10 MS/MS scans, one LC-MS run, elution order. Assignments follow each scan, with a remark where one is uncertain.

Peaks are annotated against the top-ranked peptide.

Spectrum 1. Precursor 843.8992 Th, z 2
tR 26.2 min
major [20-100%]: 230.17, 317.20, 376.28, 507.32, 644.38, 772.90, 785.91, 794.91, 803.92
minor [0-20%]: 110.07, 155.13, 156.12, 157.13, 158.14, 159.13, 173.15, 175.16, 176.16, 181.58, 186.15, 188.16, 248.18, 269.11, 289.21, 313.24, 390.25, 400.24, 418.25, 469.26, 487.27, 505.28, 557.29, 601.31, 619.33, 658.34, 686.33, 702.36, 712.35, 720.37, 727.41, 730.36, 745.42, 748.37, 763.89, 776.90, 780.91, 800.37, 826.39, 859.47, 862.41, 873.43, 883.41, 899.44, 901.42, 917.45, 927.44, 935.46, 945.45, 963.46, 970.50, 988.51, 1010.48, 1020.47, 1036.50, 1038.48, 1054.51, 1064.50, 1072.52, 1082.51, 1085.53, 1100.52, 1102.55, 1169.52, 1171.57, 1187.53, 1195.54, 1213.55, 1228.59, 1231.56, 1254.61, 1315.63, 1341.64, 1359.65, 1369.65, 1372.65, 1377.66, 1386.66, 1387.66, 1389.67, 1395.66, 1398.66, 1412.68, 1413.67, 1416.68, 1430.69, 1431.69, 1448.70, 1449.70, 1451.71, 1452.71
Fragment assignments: 376.28 [y1], 507.32 [y2], 644.38 [y3], 745.42 [y4], 859.47 [y5], 988.51 [y6], 1102.55 [y7], 317.20 [b1], 418.25 [b2], 727.41 [y4-H2O], 970.50 [y6-H2O], 1085.53 [y7-NH3], 1171.57 [y8-H3PO4], 400.24 [b2-H2O], 487.27 [b3-H3PO4], 601.31 [b4-H3PO4], 730.36 [b5-H3PO4], 945.45 [b7-H3PO4], 1082.51 [b8-H3PO4], 1213.55 [b9-H3PO4], 289.21 [a1], 390.25 [a2], 794.91 [precursor-H3PO4++], 110.07 [imm. H], 230.17 [whole tag]
Best match: [TMT6plex]-STS[Phospho]NENTHMK[TMT6plex]
How sure: 98%
Matched intensity: 48%

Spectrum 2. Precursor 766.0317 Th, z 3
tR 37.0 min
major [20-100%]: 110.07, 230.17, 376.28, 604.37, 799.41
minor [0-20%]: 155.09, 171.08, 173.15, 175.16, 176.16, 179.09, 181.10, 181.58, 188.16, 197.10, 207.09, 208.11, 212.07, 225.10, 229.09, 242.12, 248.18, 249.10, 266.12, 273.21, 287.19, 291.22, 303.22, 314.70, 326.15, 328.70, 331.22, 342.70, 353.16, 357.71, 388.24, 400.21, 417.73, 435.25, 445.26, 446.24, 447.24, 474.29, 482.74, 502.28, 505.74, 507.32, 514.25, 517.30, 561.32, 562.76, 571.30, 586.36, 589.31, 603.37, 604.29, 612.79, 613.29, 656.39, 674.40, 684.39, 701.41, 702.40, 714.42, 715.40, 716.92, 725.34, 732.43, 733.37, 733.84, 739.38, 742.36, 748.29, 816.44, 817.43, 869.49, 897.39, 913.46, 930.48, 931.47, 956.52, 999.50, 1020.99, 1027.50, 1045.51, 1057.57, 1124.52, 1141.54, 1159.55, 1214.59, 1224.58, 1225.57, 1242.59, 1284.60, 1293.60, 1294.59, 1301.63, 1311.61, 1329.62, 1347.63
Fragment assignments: 376.28 [y1], 507.32 [y2], 604.37 [y3], 732.43 [y4], 869.49 [y5], 435.25 [y5++], 956.52 [y6], 1057.57 [y7], 331.22 [b1], 388.24 [b2], 445.26 [b3], 502.28 [b4], 897.39 [b7], 586.36 [y3-H2O], 714.42 [y4-H2O], 715.40 [y4-NH3], 571.30 [b5-H3PO4], 684.39 [b6-H3PO4], 799.41 [b7-H3PO4], 913.46 [b8-H3PO4], 1027.50 [b9-H3PO4], 1141.54 [b10-H3PO4], 1242.59 [b11-H3PO4], 1329.62 [b12-H3PO4], 733.84 [b13-H3PO4++], 303.22 [a1], 474.29 [a4], 733.37 [precursor-H3PO4+++], 197.10 [int. SH-CO], 207.09 [int. SH-H2O], 225.10 [int. SH], 229.09 [int. NN], 266.12 [int. HQ], 326.15 [int. TSH], 353.16 [int. SHQ], 110.07 [imm. H], 230.17 [whole tag]
Best match: [TMT6plex]-TGGGS[Phospho]LDNNNTSHQPMK[TMT6plex]
How sure: 80%
Runners-up: [TMT6plex]-TGGGSLDNNNT[Phospho]SHQPMK[TMT6plex], probability 20%

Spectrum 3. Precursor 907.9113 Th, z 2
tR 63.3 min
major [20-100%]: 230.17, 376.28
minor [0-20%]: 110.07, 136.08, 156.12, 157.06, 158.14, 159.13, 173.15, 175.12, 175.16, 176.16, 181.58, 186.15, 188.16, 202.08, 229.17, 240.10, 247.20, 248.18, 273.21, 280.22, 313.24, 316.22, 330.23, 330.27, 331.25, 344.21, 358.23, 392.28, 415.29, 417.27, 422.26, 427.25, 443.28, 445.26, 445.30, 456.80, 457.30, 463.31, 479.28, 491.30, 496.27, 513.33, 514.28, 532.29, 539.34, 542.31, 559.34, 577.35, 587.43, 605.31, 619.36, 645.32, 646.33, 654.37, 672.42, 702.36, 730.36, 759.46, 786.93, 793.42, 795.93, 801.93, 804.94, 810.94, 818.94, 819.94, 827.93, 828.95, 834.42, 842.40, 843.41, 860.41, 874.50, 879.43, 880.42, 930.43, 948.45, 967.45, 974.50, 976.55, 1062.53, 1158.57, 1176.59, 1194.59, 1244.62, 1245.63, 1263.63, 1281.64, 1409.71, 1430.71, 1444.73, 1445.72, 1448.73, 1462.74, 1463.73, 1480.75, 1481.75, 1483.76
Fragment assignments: 376.28 [y1], 463.31 [y2], 577.35 [y3], 358.23 [b1], 445.26 [b2], 532.29 [b3], 445.30 [y2-H2O], 559.34 [y3-H2O], 672.42 [y4-H2O], 759.46 [y5-H3PO4], 427.25 [b2-H2O], 514.28 [b3-H2O], 645.32 [b4-H2O], 860.41 [b6-H3PO4], 330.23 [a1], 417.27 [a2], 230.17 [whole tag]
Best match: [TMT6plex]-QSSMT[Phospho]NS[Phospho]INSK[TMT6plex]
How sure: 45%
Runners-up: [TMT6plex]-QSSMT[Phospho]NSINS[Phospho]K[TMT6plex], probability 25%; [TMT6plex]-QSS[Phospho]MTNS[Phospho]INSK[TMT6plex], probability 15%; [TMT6plex]-QSS[Phospho]MTNSINS[Phospho]K[TMT6plex], probability 10%

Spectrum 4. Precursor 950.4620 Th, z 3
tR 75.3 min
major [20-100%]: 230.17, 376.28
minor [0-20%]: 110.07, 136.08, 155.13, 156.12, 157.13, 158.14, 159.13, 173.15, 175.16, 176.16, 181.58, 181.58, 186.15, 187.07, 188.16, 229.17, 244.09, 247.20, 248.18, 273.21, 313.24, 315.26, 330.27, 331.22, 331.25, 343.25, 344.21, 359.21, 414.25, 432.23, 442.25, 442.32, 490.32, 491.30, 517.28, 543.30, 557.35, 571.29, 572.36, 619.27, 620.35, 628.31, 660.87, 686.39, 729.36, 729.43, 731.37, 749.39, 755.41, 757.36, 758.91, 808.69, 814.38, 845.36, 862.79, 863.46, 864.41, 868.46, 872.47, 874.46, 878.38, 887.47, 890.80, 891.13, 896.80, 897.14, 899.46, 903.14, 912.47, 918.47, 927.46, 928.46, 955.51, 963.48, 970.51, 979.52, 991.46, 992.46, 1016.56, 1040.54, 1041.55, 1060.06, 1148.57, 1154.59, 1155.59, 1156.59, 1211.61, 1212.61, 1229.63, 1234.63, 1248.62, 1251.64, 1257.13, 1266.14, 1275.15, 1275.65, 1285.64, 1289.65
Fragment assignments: 376.28 [y1], 491.30 [y2], 620.35 [y3], 749.39 [y4], 864.41 [y5], 963.48 [y6], 660.87 [y7++], 359.21 [b1], 878.38 [b6], 991.46 [b7], 731.37 [y4-H2O], 442.25 [b2-CH4SO], 571.29 [b3-CH4SO], 628.31 [b4-CH4SO], 757.36 [b5-CH4SO], 814.38 [b6-CH4SO], 927.46 [b7-CH4SO], 1040.54 [b8-CH4SO], 1154.59 [b9-CH4SO], 1211.61 [b10-CH4SO], 331.22 [a1], 244.09 [int. GEG], 572.36 [int. K[TMT6plex]VD], 230.17 [whole tag], 928.46 [b7-CH4SO iso1], 992.46 [b7 iso1], 1155.59 [b9-CH4SO iso1], 1156.59 [b9-CH4SO iso2]
Best match: [TMT6plex]-EM[Oxidation]EGEGILNGSS[Phospho]K[TMT6plex]VDEEDK[TMT6plex]
How sure: 50%
Runners-up: [TMT6plex]-EM[Oxidation]EGEGILNGS[Phospho]SK[TMT6plex]VDEEDK[TMT6plex], probability 50%

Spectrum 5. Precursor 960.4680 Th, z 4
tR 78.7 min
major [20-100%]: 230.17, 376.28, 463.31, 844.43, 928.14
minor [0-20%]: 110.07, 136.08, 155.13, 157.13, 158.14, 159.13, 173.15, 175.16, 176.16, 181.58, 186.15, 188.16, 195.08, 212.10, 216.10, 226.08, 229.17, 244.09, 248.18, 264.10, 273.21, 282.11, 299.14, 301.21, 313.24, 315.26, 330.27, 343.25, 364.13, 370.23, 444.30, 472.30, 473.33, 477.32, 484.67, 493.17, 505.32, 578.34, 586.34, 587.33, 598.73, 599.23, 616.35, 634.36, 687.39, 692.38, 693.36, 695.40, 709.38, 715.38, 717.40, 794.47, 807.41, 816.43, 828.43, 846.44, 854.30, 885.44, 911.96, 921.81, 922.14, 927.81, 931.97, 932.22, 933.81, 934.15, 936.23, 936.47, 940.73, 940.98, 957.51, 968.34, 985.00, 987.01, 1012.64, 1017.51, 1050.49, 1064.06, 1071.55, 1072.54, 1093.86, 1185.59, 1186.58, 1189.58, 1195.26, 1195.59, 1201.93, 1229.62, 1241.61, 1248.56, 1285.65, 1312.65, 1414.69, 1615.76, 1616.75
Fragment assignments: 376.28 [y1], 463.31 [y2], 578.34 [y3], 692.38 [y4], 807.41 [y5], 1050.49 [y7], 885.44 [y16+++], 343.25 [b1], 472.30 [b2], 586.34 [b3], 715.38 [b4], 844.43 [b5], 957.51 [b6], 1071.55 [b7], 1185.59 [b8], 1615.76 [b12], 987.01 [b13++], 1248.56 [y9-H3PO4], 315.26 [a1], 444.30 [a2], 687.39 [a4], 816.43 [a5], 136.08 [imm. Y], 230.17 [whole tag], 1616.75 [b12 iso1]
Best match: [TMT6plex]-IENEELNNVESDK[TMT6plex]YK[TMT6plex]S[Phospho]ENEDNDSK[TMT6plex]
How sure: 75%
Runners-up: [TMT6plex]-IENEELNNVESDK[TMT6plex]Y[Phospho]K[TMT6plex]SENEDNDSK[TMT6plex], probability 15%

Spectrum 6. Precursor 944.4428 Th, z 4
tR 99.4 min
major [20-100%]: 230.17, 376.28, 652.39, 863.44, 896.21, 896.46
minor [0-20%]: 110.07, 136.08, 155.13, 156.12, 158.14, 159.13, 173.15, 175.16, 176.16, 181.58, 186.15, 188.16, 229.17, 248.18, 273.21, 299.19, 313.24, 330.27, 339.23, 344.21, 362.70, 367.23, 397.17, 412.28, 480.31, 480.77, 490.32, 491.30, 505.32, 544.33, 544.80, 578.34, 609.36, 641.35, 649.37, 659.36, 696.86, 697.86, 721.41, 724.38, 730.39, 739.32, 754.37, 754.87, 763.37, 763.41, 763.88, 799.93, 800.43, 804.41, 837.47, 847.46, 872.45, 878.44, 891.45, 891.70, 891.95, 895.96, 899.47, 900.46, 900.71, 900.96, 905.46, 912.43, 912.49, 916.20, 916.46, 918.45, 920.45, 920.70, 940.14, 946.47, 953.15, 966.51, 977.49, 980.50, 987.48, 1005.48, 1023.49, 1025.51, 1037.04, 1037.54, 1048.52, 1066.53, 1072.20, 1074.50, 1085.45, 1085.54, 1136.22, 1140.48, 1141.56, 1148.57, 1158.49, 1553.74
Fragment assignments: 376.28 [y1], 491.30 [y2], 578.34 [y3], 649.37 [y4], 763.41 [y5], 878.44 [y6], 1025.51 [y7], 367.23 [b1], 480.31 [b2], 609.36 [b3], 724.38 [b4], 362.70 [b4++], 837.47 [b5], 966.51 [b6], 696.86 [b10-H3PO4++], 754.37 [b11-H3PO4++], 339.23 [a1], 110.07 [imm. H], 136.08 [imm. Y], 230.17 [whole tag]
Best match: [TMT6plex]-HLEDLERSNS[Phospho]DIYS[Phospho]ESQK[TMT6plex]FDNASDK[TMT6plex]
How sure: 20%
Runners-up: [TMT6plex]-HLEDLERSNS[Phospho]DIY[Phospho]SESQK[TMT6plex]FDNASDK[TMT6plex], probability 15%; [TMT6plex]-HLEDLERS[Phospho]NSDIY[Phospho]SESQK[TMT6plex]FDNASDK[TMT6plex], probability 15%; [TMT6plex]-HLEDLERS[Phospho]NSDIYS[Phospho]ESQK[TMT6plex]FDNASDK[TMT6plex], probability 15%; none of these, probability 35%

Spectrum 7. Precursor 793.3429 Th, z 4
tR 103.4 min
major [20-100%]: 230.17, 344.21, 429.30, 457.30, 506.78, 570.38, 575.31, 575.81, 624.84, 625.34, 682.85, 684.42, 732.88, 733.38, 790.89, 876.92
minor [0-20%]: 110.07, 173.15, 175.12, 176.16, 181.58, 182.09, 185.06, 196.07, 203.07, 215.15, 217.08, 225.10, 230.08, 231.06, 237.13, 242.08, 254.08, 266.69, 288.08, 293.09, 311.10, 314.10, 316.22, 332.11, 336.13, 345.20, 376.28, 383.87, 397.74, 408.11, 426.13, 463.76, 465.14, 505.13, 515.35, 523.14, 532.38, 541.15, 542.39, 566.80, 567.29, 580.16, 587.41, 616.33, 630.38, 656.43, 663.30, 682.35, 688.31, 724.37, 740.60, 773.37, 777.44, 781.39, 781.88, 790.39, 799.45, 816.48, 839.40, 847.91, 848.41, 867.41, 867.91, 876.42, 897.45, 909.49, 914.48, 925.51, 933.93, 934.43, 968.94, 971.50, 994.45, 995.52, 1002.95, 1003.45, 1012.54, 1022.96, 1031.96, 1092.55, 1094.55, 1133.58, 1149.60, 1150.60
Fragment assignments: 376.28 [y1], 532.38 [y2], 266.69 [y2++], 397.74 [y4++], 925.51 [y5], 1012.54 [y6], 506.78 [y6++], 1149.60 [y7], 575.31 [y7++], 383.87 [y7+++], 624.84 [y8++], 682.35 [y9++], 732.88 [y10++], 790.39 [y11++], 344.21 [b1], 457.30 [b2], 570.38 [b3], 684.42 [b4], 799.45 [b5], 914.48 [b6], 971.50 [b7], 515.35 [y2-NH3], 630.38 [y3-NH3], 777.44 [y4-NH3], 995.52 [y6-NH3], 566.80 [y7-NH3++], 616.33 [y8-NH3++], 781.39 [y11-H2O++], 867.41 [y13-NH3++], 897.45 [b6-NH3], 316.22 [a1], 429.30 [a2], 542.39 [a3], 656.43 [a4], 203.07 [int. DD-CO], 217.08 [int. DT], 225.10 [int. HS], 230.08 [int. ND], 231.06 [int. DD], 237.13 [int. VH], 288.08 [int. DDG], 314.10 [int. DTD-H2O], 332.11 [int. DTD], 110.07 [imm. H], 230.17 [whole tag], 567.29 [y7-NH3++ iso1], 575.81 [y7++ iso1], 625.34 [y8++ iso1], 733.38 [y10++ iso1], 781.88 [y11-H2O++ iso1], 867.91 [y13-NH3++ iso1], 1150.60 [y7 iso1]
Best match: [TMT6plex]-NILNDDGS[Phospho]S[Phospho]DGNDTDVHSMFDRK[TMT6plex]
How sure: 95%
Matched intensity: 75%

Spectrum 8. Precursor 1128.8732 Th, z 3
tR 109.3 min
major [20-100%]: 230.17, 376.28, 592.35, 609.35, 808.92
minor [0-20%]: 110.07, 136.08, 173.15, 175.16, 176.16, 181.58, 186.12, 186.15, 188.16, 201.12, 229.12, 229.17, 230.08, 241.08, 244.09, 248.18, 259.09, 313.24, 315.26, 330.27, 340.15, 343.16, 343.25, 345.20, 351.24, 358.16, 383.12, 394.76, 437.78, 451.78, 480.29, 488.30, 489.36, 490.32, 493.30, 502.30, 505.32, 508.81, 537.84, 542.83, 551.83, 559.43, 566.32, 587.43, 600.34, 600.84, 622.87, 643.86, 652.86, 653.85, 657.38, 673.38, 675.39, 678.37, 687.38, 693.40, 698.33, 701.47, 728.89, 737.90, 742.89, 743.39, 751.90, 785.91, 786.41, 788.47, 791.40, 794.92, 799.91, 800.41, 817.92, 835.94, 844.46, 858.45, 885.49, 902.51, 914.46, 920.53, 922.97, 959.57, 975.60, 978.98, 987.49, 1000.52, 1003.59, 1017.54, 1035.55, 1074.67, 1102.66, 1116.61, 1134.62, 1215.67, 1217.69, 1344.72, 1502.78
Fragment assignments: 376.28 [y1], 505.32 [y2], 592.35 [y3], 587.43 [b1], 701.47 [b2], 351.24 [b2++], 394.76 [b3++], 451.78 [b4++], 1003.59 [b5], 502.30 [b5++], 1102.66 [b6], 551.83 [b6++], 1217.69 [b7], 609.35 [b7++], 675.39 [y4-H3PO4], 788.47 [y5-H3PO4], 902.51 [y6-H3PO4], 1017.54 [y7-H3PO4], 1116.61 [y8-H3PO4], 1215.67 [y9-H3PO4], 1344.72 [y10-H3PO4], 493.30 [b5-H2O++], 542.83 [b6-H2O++], 600.34 [b7-H2O++], 600.84 [b7-NH3++], 643.86 [b8-H3PO4++], 687.38 [b9-H3PO4++], 1502.78 [b10-H3PO4], 751.90 [b10-H3PO4++], 808.92 [b11-H3PO4++], 858.45 [b12-H3PO4++], 922.97 [b13-H3PO4++], 987.49 [b14-H3PO4++], 559.43 [a1], 975.60 [a5], 1074.67 [a6], 201.12 [int. TV], 229.12 [int. VE], 230.08 [int. DN], 241.08 [int. EE-H2O], 244.09 [int. EN], 259.09 [int. EE], 340.15 [int. VEE-H2O], 343.16 [int. ENV], 358.16 [int. VEE], 230.17 [whole tag]
Best match: [TMT6plex]-K[TMT6plex]NSNTVDS[Phospho]SENVEEVVDNLT[Phospho]SEK[TMT6plex]
How sure: 60%
Runners-up: [TMT6plex]-K[TMT6plex]NSNTVDSS[Phospho]ENVEEVVDNLT[Phospho]SEK[TMT6plex], probability 35%

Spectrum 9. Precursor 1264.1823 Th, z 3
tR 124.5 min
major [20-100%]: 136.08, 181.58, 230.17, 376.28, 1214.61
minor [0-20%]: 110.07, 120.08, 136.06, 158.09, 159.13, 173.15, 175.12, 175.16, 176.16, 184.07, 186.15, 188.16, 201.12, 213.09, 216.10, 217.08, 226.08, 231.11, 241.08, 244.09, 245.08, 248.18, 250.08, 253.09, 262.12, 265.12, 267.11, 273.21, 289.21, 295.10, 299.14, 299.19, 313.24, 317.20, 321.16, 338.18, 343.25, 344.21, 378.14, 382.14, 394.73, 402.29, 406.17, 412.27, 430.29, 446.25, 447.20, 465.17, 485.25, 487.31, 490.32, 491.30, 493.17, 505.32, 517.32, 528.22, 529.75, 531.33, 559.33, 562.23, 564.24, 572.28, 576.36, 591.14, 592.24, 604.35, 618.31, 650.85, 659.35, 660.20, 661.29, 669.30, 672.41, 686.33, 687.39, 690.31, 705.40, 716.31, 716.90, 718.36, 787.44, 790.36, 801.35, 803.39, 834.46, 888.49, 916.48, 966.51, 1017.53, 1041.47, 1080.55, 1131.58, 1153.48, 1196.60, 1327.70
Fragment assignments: 175.12 [y1], 338.18 [y2], 485.25 [y3], 572.28 [y4], 686.33 [y5], 801.35 [y6], 529.75 [y8++], 716.31 [y11++], 317.20 [b1], 430.29 [b2], 517.32 [b3], 604.35 [b4], 705.40 [b5], 966.51 [b7], 1080.55 [b8], 158.09 [y1-NH3], 321.16 [y2-NH3], 669.30 [y5-NH3], 1041.47 [y8-NH3], 412.27 [b2-H2O], 687.39 [b5-H2O], 834.46 [b6-H2O], 289.21 [a1], 402.29 [a2], 576.36 [a4], 120.08 [imm. F], 136.08 [imm. Y], 230.17 [whole tag]
Best match: [TMT6plex]-SLSSTFNNIDEY[Phospho]YYS[Phospho]ADEEDTRDNSFYR
How sure: 25%
Runners-up: [TMT6plex]-SLSSTFNNIDEYYY[Phospho]S[Phospho]ADEEDTRDNSFYR, probability 20%; [TMT6plex]-SLSSTFNNIDEYY[Phospho]YS[Phospho]ADEEDTRDNSFYR, probability 20%; [TMT6plex]-SLSSTFNNIDEY[Phospho]YY[Phospho]SADEEDTRDNSFYR, probability 10%; none of these, probability 25%

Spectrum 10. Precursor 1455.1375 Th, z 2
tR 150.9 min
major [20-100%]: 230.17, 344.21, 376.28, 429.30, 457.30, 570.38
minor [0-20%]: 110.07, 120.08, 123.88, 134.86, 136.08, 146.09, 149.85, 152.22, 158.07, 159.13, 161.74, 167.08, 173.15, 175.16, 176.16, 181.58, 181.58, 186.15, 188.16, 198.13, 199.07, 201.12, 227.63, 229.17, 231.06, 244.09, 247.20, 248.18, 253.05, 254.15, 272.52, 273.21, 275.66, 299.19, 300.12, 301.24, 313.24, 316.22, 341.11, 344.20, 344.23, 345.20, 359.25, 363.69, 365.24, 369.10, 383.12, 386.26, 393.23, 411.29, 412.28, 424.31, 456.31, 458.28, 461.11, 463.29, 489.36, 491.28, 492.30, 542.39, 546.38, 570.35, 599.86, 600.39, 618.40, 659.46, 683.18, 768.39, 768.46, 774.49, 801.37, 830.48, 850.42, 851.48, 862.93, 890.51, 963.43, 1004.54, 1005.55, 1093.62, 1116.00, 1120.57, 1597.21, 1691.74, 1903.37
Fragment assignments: 376.28 [y1], 489.36 [y2], 546.38 [y3], 659.46 [y4], 774.49 [y5], 1004.54 [y7], 344.21 [b1], 457.30 [b2], 570.38 [b3], 359.25 [y1-NH3], 851.48 [b6-H3PO4], 316.22 [a1], 429.30 [a2], 542.39 [a3], 231.06 [int. DD], 461.11 [int. DDDD], 230.17 [whole tag]
Best match: [TMT6plex]-NILPS[Phospho]DS[Phospho]SEDLDDDDDDLGLK[TMT6plex]
How sure: 45%
Runners-up: [TMT6plex]-NILPS[Phospho]DSS[Phospho]EDLDDDDDDLGLK[TMT6plex], probability 40%; [TMT6plex]-NILPSDS[Phospho]S[Phospho]EDLDDDDDDLGLK[TMT6plex], probability 15%

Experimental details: In terms of species, the sample is from Plasmodium falciparum 3D7. The digesting enzyme was trypsin. Tandem mass spectra were obtained on Orbitrap Eclipse by means of HCD fragmentation.